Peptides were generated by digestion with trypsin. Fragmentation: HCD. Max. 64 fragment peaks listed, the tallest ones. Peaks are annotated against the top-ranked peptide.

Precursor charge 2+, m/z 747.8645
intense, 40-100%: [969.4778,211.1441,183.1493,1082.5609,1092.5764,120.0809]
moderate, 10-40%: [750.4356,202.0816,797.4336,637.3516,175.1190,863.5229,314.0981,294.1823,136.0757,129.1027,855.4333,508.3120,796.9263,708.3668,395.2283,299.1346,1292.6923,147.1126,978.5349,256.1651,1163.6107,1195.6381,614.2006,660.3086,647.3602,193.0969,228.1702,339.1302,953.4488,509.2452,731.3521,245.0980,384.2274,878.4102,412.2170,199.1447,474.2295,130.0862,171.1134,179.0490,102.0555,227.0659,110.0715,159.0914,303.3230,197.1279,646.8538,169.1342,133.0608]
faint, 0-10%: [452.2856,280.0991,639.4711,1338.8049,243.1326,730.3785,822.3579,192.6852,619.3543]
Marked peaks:
| m/z | ion |
|---|---|
| 147.1126 | y1 +K |
| 294.1823 | y2 +F |
| 395.2283 | y3 +T |
| 508.3120 | y4 +L |
| 637.3516 | y5 +E |
| 750.4356 | y6 +L |
| 863.5229 | y7 +L |
| 978.5349 | y8 +D |
| 1092.5764 | y9 +N |
| 1163.6107 | y10 +A |
| 129.1027 | y1-H2O |
| 130.0862 | y1-NH3 |
| 227.0659 | b2-H2O |
| 314.0981 | b3-H2O |
| 614.2006 | b6-H2O |
| 102.0555 | a1 |
| 120.0809 | imm(F) |
Interpretation: EDSANDLLELTFK (90%)
Modified residues: none
Error: -7.0 ppm
Share of listed intensity explained: 31%
Bonds covered: 10 of 12
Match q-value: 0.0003
Observed mass: 1493.714 Da